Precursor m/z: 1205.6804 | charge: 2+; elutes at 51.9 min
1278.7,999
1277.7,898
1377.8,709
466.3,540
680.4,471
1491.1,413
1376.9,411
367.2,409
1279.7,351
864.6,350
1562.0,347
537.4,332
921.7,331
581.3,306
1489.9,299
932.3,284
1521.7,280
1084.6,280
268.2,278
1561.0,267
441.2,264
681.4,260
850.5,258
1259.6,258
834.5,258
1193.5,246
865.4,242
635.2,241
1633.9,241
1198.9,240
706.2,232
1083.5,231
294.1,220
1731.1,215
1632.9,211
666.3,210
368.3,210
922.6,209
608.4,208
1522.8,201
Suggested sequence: IAEPLGVVAAIVPTTNPTSTAIFK (confidence 0.90)
PTMs: none | Molecular formula: C111H184N26O33 | Calculated monoisotopic mass: 2409.3519 Da | Precursor error: -2.3 ppm | Explained intensity: 39% | Cleavages seen: 9 of 23 | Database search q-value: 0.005 | Neutral mass: 2409.346 Da | Order not fixed by the main ion series: I1-G6, V8-A9, P13-N16, P17-T18, S19-I22, F23-K24
Marked peaks:
1278.7,999 "?"
1277.7,898 "y12"
1377.8,709 "?"
466.3,540 "?"
680.4,471 "b7"
1491.1,413 "?"
1376.9,411 "y13"
367.2,409 "?"
1279.7,351 "?"
864.6,350 "y8"
1562.0,347 "?"
537.4,332 "?"
921.7,331 "b10"
581.3,306 "b6"
1489.9,299 "y14"
932.3,284 "?"
1521.7,280 "?"
1084.6,280 "?"
268.2,278 "?"
1561.0,267 "y15"
441.2,264 "?"
681.4,260 "b7 13C"
850.5,258 "b9"
1259.6,258 "y12-H2O"
834.5,258 "?"
1193.5,246 "?"
865.4,242 "y8 13C"
635.2,241 "?"
1633.9,241 "?"
1198.9,240 "?"
706.2,232 "?"
1083.5,231 "?"
294.1,220 "y2"
1731.1,215 "y17"
1632.9,211 "?"
666.3,210 "y6"
368.3,210 "?"
922.6,209 "b10 13C"
608.4,208 "?"
1522.8,201 "?"

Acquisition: The sample: organism: Ruminiclostridium cellulolyticum + Desulfovibrio vulgaris + Methanospirillum hungatei + Methanosaeta concilii; strain: H10 + Hildenborough + JF-1 + GP6; material: cells (quad-culture cell pellet); medium: modified VM medium with 10 g/L cellulose. Proteins were subjected to digestion with trypsin. These are HCD spectra acquired on LTQ Orbitrap Elite. Low-resolution MS/MS; allow 0.5 m/z on fragment masses.